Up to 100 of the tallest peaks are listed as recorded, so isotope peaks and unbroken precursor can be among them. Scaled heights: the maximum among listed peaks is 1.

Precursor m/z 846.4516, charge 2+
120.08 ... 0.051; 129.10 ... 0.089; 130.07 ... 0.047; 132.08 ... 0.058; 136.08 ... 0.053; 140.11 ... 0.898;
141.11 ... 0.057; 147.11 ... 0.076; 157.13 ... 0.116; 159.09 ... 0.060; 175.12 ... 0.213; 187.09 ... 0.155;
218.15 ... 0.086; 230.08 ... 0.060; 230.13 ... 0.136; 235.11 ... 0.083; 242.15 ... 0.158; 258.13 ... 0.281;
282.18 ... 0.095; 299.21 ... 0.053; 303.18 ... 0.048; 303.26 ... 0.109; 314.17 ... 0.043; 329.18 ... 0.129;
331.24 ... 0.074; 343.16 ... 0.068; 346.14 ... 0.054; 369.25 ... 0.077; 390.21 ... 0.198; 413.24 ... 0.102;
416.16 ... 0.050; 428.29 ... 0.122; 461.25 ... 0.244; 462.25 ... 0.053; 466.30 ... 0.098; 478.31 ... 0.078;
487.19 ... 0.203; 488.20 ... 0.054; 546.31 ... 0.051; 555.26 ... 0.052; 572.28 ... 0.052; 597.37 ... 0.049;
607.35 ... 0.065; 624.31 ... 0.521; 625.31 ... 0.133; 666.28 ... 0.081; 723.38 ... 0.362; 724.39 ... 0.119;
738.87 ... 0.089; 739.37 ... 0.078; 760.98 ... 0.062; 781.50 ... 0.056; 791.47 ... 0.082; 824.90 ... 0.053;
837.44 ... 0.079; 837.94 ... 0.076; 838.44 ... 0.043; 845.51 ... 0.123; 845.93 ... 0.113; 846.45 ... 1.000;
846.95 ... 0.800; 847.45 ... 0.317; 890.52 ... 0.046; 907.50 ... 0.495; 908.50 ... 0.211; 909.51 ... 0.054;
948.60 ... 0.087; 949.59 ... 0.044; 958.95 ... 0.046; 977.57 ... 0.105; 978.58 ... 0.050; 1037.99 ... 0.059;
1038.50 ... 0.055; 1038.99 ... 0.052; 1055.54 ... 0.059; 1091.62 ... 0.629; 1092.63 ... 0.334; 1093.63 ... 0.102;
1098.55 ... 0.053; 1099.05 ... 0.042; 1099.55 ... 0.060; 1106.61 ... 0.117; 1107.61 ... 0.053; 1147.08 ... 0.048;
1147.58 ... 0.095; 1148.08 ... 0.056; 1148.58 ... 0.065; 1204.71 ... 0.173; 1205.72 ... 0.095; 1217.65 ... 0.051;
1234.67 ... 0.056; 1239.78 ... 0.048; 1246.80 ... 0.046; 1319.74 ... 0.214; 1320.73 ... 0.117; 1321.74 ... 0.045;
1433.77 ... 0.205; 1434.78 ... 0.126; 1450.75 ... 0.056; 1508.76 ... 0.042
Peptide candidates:
#1 K[Propionyl]GSEQESVK[Propionyl]EFLAK (very likely, 90%)
Calculated monoisotopic mass: 1690.8778 Da; Precursor error: +6.4 ppm; Share of listed intensity explained: 28%; Cleavages seen: 11 of 13; From protein: cAMP-dependent protein kinase catalytic subunit alpha (PRKACA, P17612); Residues: 9-22; Protein's organism: Homo sapiens; Observed mass: 1690.889 Da; Order not shown by the fragments: K1-G2, S7-V8
What each peak is:
m/z 120.08: immonium F
m/z 129.10: y1-H2O
m/z 147.11: y1
m/z 157.13: a1
m/z 218.15: y2
m/z 242.15: b2
m/z 329.18: b3
m/z 331.24: y3
m/z 478.31: y4
m/z 607.35: y5
m/z 791.47: y6
m/z 837.44: precursor-H2O²⁺
m/z 837.94: precursor-H2O²⁺ isotope
m/z 838.44: precursor-H2O²⁺ 2nd isotope
m/z 846.45: precursor²⁺
m/z 846.95: precursor²⁺ isotope
m/z 847.45: precursor²⁺ 2nd isotope
m/z 977.57: y8
m/z 978.58: y8 isotope
m/z 1106.61: y9
m/z 1107.61: y9 isotope
m/z 1217.65: y10-NH3
m/z 1234.67: y10
m/z 1450.75: y12

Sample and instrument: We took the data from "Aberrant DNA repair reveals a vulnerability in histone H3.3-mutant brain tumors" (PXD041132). The biological source of the sample is Homo sapiens. The protein sample was treated with trypsin for digestion. Mass spectrometer Q Exactive HF, fragmentation HCD.